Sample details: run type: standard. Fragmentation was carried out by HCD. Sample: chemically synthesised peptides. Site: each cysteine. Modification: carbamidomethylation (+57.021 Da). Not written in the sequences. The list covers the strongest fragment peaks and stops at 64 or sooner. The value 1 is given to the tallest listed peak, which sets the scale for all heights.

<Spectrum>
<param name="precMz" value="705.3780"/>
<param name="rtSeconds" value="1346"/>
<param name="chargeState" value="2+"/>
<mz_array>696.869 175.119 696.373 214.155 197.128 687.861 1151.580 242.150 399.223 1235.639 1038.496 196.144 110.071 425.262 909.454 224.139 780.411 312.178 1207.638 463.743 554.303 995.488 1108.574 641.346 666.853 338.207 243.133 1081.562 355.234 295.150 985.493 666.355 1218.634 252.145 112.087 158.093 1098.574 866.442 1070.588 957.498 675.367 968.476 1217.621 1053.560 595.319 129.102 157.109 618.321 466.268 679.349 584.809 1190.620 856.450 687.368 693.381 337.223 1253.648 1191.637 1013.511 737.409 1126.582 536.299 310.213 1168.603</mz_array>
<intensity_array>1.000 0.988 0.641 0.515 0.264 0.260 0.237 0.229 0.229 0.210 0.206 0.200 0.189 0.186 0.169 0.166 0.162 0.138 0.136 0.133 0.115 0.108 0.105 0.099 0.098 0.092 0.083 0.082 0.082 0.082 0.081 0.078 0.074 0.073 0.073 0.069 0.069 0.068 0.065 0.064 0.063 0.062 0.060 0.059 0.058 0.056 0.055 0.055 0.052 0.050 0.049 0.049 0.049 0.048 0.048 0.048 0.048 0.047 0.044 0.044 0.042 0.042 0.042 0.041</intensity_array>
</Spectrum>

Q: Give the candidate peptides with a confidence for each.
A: QLLEESRELHR (confidence 99%)

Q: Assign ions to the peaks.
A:
imm H	110.071
imm R-NH3	112.087
y1-H2O	157.109
y1-NH3	158.093
y1	175.119
a2	214.155
b2-H2O	224.139
b2	242.150
internal LE	243.133
y2-NH3	295.150
y2	312.178
b3-H2O	337.223
b3-NH3	338.207
b3	355.234
y6++	399.223
y3	425.262
y7++	463.743
b4-H2O	466.268
y4-H2O	536.299
y4	554.303
y9++	584.809
b10++	618.321
y10++	641.346
y5-NH3	693.381
p-H2O++	696.373
p-NH3++	696.869
y6-NH3	780.411
b7	856.450
y7-NH3	909.454
a8	957.498
b8-NH3	968.476
b8	985.493
y8-NH3	1038.496
a9	1070.588
b9-NH3	1081.562
b9	1098.574
y9-NH3	1151.580
y9	1168.603
a10	1207.638
b10-H2O	1217.621
b10-H2O isotope	1218.634
b10	1235.639

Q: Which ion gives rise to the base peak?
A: The peak at m/z 696.869 comes from p-NH3++, that is, the whole peptide after loss of ammonia.

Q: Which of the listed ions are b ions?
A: b2, b3, b7, b8, b9 and b10.